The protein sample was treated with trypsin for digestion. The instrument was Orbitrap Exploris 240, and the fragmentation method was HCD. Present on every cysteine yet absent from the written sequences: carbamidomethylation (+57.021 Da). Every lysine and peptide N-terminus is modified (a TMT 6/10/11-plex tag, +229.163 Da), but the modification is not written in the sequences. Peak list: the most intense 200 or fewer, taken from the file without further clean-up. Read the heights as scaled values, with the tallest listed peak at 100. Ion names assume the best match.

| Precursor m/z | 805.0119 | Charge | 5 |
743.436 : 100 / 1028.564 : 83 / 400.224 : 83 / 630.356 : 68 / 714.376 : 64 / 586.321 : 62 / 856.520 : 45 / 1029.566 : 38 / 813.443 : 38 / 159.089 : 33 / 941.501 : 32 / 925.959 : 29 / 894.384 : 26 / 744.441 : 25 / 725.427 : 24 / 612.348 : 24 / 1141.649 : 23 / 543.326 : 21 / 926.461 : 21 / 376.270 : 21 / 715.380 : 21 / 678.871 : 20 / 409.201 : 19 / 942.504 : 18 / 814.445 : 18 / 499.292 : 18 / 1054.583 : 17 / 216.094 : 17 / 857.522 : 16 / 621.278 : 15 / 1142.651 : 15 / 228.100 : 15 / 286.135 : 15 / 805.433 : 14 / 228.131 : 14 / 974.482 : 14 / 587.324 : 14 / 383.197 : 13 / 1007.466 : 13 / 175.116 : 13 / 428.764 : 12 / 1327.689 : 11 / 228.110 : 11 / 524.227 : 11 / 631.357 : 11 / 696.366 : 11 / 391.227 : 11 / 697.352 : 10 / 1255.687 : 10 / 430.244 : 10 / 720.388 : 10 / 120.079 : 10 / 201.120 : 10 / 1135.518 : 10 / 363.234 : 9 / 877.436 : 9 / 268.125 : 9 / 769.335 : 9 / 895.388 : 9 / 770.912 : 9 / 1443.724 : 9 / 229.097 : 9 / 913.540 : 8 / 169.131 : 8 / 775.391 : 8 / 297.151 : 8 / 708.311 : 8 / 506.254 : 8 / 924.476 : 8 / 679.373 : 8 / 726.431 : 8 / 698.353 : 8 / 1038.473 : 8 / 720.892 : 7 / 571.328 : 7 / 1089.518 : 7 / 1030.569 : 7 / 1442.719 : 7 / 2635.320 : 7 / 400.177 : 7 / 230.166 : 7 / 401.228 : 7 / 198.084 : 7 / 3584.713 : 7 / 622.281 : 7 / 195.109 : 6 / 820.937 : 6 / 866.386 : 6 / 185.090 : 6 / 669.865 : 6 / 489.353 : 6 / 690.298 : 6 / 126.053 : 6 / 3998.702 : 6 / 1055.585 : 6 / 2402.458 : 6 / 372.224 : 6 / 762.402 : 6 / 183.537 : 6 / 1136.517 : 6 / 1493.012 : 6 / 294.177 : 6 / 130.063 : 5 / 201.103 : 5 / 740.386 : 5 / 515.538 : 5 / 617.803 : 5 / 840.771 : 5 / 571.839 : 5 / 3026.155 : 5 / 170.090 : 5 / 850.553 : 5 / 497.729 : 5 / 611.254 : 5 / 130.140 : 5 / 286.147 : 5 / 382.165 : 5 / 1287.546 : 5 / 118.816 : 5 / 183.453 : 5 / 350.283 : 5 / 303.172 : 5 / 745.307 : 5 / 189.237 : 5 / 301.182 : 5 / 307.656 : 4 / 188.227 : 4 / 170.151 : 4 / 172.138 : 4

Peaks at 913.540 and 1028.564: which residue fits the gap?
The residue matching the gap of 115.024 is aspartate (D), residue mass 115.027.

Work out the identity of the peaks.
tag reporter = 130.140, immonium W = 159.089, y(1) = 175.116, internal-PP = 195.109, internal-NT-H2O = 198.084, internal-PM-CO = 201.103, internal-LS = 201.120, internal-NT = 216.094, internal-IN = 228.131, internal-PM = 229.097, whole tag = 230.166, internal-IGD = 286.135, y(3)-NH3 = 286.147, internal-PPV = 294.177, y(3) = 303.172, y(4)-NH3 = 383.197, internal-PPPV = 391.227, internal-GDIN = 400.177, y(4) = 400.224, y(4) isotope = 401.228, internal-PPVD = 409.201, b(2) = 430.244, y(5) = 499.292, internal-PPPVD = 506.254, internal-PPVDD = 524.227, b(3) = 543.326, y(6) = 586.321, y(6) isotope = 587.324, internal-PPVDDS = 611.254, b(4)-H2O = 612.348, internal-PPPVDD = 621.278, internal-PPPVDD isotope = 622.281, b(4) = 630.356, b(4) isotope = 631.357, y(7)-H2O = 696.366, y(7)-NH3 = 697.352, y(7)-NH3 isotope = 698.353, y(7) = 714.376, y(7) isotope = 715.380, b(5)-H2O = 725.427, b(5)-H2O isotope = 726.431, b(5) = 743.436, b(5) isotope = 744.441, y(8) = 813.443, y(8) isotope = 814.445, b(6) = 856.520, b(6) isotope = 857.522, y(16)++ = 877.436, b(7) = 913.540, y(9)-NH3 = 924.476, y(17)++ = 925.959, y(17)++ isotope = 926.461, y(9) = 941.501, y(9) isotope = 942.504, y(18)++ = 974.482, b(8) = 1028.564, b(8) isotope = 1029.566, b(8) 2nd isotope = 1030.569, y(10) = 1054.583, y(10) isotope = 1055.585, b(9) = 1141.649, b(9) isotope = 1142.651, b(10) = 1255.687, y(12) = 1327.689, y(13) = 1442.719, y(13) isotope = 1443.724

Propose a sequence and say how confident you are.
EALSIIGDINTTTVSTPMPPPVDDSWLQVQSVPAGR
Reliability: very high

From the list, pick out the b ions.
b2, b3, b4, b5, b6, b7, b8, b9 and b10.

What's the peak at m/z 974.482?
The peak at m/z 974.482 is assigned to y(18)++, which represents the last 18 residues (PPPVDDSWLQVQSVPAGR), charge 2+.

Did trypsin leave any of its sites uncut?
None present.